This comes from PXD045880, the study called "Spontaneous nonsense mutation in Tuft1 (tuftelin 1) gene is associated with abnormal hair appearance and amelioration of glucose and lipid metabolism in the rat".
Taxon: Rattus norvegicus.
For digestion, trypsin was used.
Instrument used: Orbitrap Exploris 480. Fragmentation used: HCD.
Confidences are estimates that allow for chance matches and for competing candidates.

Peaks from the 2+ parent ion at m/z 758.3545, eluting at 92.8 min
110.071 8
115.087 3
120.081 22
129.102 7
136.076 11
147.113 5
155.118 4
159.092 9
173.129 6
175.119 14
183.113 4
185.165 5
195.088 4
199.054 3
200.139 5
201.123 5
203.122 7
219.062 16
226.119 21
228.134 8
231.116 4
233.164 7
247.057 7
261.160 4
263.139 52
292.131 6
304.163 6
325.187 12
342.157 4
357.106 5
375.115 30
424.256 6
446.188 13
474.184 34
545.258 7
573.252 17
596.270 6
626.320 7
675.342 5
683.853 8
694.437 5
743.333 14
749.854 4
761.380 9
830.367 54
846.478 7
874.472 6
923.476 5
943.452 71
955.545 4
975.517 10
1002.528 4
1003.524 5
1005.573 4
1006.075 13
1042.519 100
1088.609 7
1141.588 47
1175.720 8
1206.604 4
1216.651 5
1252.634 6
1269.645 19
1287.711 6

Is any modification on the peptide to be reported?
Yep: methylthio (MMTS) blocking on C1.

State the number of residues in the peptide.
The peptide has 12 residues.

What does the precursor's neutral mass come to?
1514.694 Da, where the mass equals 2 times (m/z − 1.00728).

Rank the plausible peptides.
C[Methylthio]PQVVISFYEER
Posterior probability: 99%

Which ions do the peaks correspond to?
175.119 y1+, 304.163 y2+, 596.270 y4+, 743.333 y5+, 830.367 y6+, 943.452 y7+, 1042.519 y8+, 1141.588 y9+, 1269.645 y10+, 683.853 y11++, 247.057 b2+, 375.115 b3+, 474.184 b4+, 573.252 b5+, 626.320 y10-H2O++, 675.342 y11-NH3++, 357.106 b3-H2O+, 219.062 a2+, 446.188 a4+, 545.258 a5+, 173.129 internal IS-CO, 183.113 internal IS-H2O, 200.139 internal QV-CO, 201.123 internal IS, 226.119 internal PQ, 228.134 internal QV, 325.187 internal PQV, 424.256 internal PQVV, 120.081 imm(F), 136.076 imm(Y)

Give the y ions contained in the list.
y1, y2, y4, y5, y6, y7, y8, y9, y10 and y11.

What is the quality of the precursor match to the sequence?
Computed m/z 758.3522, giving +3.1 ppm error.